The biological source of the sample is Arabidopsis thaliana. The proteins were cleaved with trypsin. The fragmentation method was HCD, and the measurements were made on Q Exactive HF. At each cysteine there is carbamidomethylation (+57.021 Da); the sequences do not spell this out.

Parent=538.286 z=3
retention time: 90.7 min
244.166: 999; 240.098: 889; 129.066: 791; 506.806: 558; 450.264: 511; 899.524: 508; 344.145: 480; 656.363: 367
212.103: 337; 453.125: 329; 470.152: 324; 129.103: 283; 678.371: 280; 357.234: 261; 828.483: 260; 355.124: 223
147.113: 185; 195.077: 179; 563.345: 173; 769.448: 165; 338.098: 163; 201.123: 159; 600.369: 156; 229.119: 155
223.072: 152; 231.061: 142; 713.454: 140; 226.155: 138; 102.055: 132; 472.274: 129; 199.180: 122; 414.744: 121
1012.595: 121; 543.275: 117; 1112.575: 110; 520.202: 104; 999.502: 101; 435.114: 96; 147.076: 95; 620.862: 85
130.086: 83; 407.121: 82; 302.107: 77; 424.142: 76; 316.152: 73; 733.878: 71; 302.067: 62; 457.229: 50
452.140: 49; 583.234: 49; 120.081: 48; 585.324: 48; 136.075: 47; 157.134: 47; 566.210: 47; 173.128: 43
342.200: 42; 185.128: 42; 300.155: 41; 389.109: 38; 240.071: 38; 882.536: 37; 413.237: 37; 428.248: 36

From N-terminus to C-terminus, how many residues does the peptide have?
Residues: 14.

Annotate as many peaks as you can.
* 102.055 = a1
* 129.103 = y1-H2O
* 130.086 = y1-NH3
* 147.113 = y1
* 157.134 = int(LA-CO)
* 185.128 = int(LA)
* 201.123 = int(DL-CO)
* 226.155 = y2-H2O
* 229.119 = int(DL)
* 231.061 = int(DD)
* 240.098 = b2-H2O
* 244.166 = y2
* 300.155 = int(LAD)
* 342.200 = int(DLL)
* 344.145 = int(DDL)
* 355.124 = b3-H2O
* 357.234 = y6(2+)
* 413.237 = int(DLLA)
* 414.744 = y7(2+)
* 428.248 = int(ADLK)
* 450.264 = y8(2+)
* 457.229 = int(DDLL)
* 470.152 = b4-H2O
* 472.274 = y4
* 506.806 = y9(2+)
* 563.345 = y10(2+)
* 583.234 = b5-H2O
* 600.369 = y5
* 620.862 = y11(2+)
* 678.371 = y12(2+)
* 713.454 = y6
* 733.878 = b13(2+)
* 828.483 = y7
* 899.524 = y8
* 1012.595 = y9

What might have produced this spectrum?
#1 EQDDLLADLKDIPK: 99%